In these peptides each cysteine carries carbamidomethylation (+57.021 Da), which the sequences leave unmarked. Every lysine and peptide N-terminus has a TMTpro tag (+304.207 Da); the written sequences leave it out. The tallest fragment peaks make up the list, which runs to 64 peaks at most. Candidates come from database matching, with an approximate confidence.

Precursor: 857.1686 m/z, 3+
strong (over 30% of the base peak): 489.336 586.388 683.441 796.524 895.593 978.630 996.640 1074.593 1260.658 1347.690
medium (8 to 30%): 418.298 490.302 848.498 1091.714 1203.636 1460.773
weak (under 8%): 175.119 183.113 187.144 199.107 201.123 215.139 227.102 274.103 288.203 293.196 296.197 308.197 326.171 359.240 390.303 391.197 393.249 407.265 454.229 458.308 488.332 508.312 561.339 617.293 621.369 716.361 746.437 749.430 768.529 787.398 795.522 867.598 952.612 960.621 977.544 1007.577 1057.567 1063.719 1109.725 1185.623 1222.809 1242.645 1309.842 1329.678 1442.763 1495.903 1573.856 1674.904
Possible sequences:
- LAPPLVTLLSGEPEVQYVALR - confident
PTMs: only the fixed ones; Elemental formula: C113[13C]7H198N26[15N]2O33; Source protein: AP-2 complex subunit beta (Ap2b1, P62944); Taxon: Rattus norvegicus; Observed mass: 2568.484 Da; Order taken from the database: none
Fragment matches:
ion	m/z
y9	1074.59
b5	796.52
b7-H2O	978.63
b2	489.34
y12	1347.69
y11	1260.66
b3	586.39
b7	996.64
b6	895.59
b4	683.44
y13	1460.77
b8-H2O	1091.71
y7	848.50
y10	1203.64
b1	418.30
y1	175.12
y6	749.43
a5	768.53
int VT-H2O	183.11
int EP	227.10
y3	359.24
b8	1109.73
y5	621.37
int VT	201.12
y8	977.54
y12-H2O	1329.68
int TL-CO	187.14
int PEVQ	454.23
int PEV	326.17
y4	458.31
int PPLV	407.27
y14	1573.86
int PEVQY	617.29
int TL	215.14
y15	1674.90
int PPLVT	508.31
y13-H2O	1442.76
int EP-CO	199.11
b9	1222.81
y2	288.20
int PPL	308.20
int PEVQYV	716.36
y10-H2O	1185.62
y9-NH3	1057.57
a6	867.60
y11-H2O	1242.65
b12	1495.90
a1	390.30
int SGE	274.10
int VQY	391.20
b10	1309.84

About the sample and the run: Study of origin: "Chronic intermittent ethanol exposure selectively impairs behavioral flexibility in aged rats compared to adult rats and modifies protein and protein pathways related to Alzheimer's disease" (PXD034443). Taxon: Rattus norvegicus. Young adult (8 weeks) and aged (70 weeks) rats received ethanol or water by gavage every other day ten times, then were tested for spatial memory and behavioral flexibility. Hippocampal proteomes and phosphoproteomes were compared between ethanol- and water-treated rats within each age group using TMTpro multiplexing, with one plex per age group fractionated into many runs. Experimental condition: material: hippocampus; time: aged (70 weeks old at start); tmt mix: ethanol gavage and water gavage rats; fraction: 18. The protease used was trypsin. Data acquired on Q Exactive HF.